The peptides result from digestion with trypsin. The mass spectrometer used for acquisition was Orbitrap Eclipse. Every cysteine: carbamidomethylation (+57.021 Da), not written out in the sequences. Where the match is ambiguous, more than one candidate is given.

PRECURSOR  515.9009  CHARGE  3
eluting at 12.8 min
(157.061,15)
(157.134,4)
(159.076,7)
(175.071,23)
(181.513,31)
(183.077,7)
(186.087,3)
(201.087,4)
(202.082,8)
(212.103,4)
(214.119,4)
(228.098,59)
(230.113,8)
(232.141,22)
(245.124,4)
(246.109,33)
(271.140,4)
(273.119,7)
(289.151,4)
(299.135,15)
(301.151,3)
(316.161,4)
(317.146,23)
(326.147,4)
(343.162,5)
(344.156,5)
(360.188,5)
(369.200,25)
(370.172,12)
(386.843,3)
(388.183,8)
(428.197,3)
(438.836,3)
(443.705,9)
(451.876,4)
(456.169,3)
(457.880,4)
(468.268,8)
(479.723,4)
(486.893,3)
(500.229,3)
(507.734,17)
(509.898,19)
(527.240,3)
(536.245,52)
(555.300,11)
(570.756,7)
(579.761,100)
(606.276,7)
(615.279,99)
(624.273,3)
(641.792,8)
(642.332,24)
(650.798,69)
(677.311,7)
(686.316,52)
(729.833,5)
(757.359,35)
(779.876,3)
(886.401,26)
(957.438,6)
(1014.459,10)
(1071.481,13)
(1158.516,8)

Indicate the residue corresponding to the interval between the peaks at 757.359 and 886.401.
A residue mass of 129.043, that of glutamate (E), matches the observed gap of 129.042.

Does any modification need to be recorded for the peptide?
Nope.

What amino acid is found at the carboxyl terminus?
Arginine (R).

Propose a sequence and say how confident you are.
SSAAASGGAEDSSVHGR (confidence 99%)

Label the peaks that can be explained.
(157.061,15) [b2-H2O]
(157.134,4) [?]
(159.076,7) [int. SA]
(175.071,23) [b2]
(181.513,31) [?]
(183.077,7) [int. AE-H2O]
(186.087,3) [int. GGA]
(201.087,4) [int. AE]
(202.082,8) [int. SGG]
(212.103,4) [int. SAA-H2O]
(214.119,4) [int. AAA]
(228.098,59) [b3-H2O]
(230.113,8) [int. SAA]
(232.141,22) [y2]
(245.124,4) [?]
(246.109,33) [b3]
(271.140,4) [?]
(273.119,7) [int. ASGG]
(289.151,4) [a4]
(299.135,15) [b4-H2O]
(301.151,3) [int. SAAA]
(316.161,4) [?]
(317.146,23) [b4]
(326.147,4) [?]
(343.162,5) [?]
(344.156,5) [?]
(360.188,5) [a5]
(369.200,25) [y3]
(370.172,12) [b5-H2O]
(386.843,3) [?]
(388.183,8) [b5]
(428.197,3) [?]
(438.836,3) [?]
(443.705,9) [y8++]
(451.876,4) [?]
(456.169,3) [?]
(457.880,4) [y15+++]
(468.268,8) [y4]
(479.723,4) [?]
(486.893,3) [y16+++]
(500.229,3) [?]
(507.734,17) [y10++]
(509.898,19) [prec-H2O+++]
(527.240,3) [y11-H2O++]
(536.245,52) [y11++]
(555.300,11) [y5]
(570.756,7) [y12-H2O++]
(579.761,100) [y12++]
(606.276,7) [y13-H2O++]
(615.279,99) [y13++]
(624.273,3) [?]
(641.792,8) [y14-H2O++]
(642.332,24) [y6]
(650.798,69) [y14++]
(677.311,7) [y15-H2O++]
(686.316,52) [y15++]
(729.833,5) [y16++]
(757.359,35) [y7]
(779.876,3) [?]
(886.401,26) [y8]
(957.438,6) [y9]
(1014.459,10) [y10]
(1071.481,13) [y11]
(1158.516,8) [y12]